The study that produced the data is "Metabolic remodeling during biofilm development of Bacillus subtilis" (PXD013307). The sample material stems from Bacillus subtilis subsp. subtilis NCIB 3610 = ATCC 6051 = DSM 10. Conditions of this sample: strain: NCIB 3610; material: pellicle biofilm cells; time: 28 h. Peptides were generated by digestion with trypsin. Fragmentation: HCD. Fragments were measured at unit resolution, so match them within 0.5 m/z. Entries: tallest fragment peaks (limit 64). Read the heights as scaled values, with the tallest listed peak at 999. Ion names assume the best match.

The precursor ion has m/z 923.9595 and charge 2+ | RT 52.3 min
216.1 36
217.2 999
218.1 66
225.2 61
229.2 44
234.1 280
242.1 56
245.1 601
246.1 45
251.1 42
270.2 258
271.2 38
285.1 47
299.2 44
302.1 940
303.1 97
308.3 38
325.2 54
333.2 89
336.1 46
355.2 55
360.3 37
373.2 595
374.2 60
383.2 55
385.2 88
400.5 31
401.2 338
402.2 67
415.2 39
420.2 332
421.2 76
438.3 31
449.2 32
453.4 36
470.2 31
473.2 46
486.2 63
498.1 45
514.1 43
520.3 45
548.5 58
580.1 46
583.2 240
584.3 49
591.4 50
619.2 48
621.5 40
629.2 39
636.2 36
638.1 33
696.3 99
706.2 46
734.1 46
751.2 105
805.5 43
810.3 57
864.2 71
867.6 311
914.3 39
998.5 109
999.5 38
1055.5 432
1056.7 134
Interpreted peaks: 234.1 [y2 +SK], 333.2 [y3 +V], 420.2 [y4 +S], 583.2 [y5 +Y], 696.3 [y6 +L], 810.3 [y7 +N], 867.6 [y8 +G], 998.5 [y9 +M], 1055.5 [y10 +G], 245.1 [b2 +MI], 302.1 [b3 +G], 401.2 [b4 +V], 216.1 [y2-H2O], 383.2 [b4-H2O], 217.2 [a2], 373.2 [a4], 421.2 [y4 isotope], 584.3 [y5 isotope], 999.5 [y9 isotope]
ID: MIGVIDYGMGNLYSVSK
Estimated confidence: confident
Elemental formula: C82H131N19O25S2
Calculated mass: 1845.9005 Da
Cleavages seen: 12 of 16
Source protein: Imidazole glycerol phosphate synthase subunit HisH (hisH, O34565)
Protein positions: 1-17